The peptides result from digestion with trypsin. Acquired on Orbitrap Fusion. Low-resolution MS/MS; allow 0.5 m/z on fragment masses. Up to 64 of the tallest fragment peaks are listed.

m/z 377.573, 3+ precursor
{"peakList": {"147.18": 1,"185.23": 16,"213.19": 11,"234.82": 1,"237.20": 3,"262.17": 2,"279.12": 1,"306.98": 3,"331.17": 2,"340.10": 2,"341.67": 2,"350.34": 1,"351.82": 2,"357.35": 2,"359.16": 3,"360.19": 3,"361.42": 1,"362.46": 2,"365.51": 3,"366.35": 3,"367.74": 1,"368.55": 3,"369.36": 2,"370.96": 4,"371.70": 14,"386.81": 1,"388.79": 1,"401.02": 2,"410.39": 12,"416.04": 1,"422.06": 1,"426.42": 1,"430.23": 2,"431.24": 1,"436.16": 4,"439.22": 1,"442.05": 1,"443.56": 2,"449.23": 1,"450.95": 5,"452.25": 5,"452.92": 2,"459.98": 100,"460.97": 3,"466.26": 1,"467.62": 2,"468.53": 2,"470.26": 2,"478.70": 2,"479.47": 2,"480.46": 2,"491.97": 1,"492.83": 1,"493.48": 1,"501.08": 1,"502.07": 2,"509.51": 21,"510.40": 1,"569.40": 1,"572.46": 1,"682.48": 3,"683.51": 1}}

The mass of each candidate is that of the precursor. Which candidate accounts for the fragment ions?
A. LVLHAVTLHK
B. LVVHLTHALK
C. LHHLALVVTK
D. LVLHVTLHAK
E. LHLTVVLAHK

B - LVVHLTHALK.

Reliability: very high, 99%
Matched peaks:
185.23 → a(2)
213.19 → b(2)
341.67 → y(6)^2+
371.70 → precursor-H2O^3+
410.39 → y(7)^2+
459.98 → y(8)^2+
509.51 → y(9)^2+
682.48 → y(6)
683.51 → y(6) isotope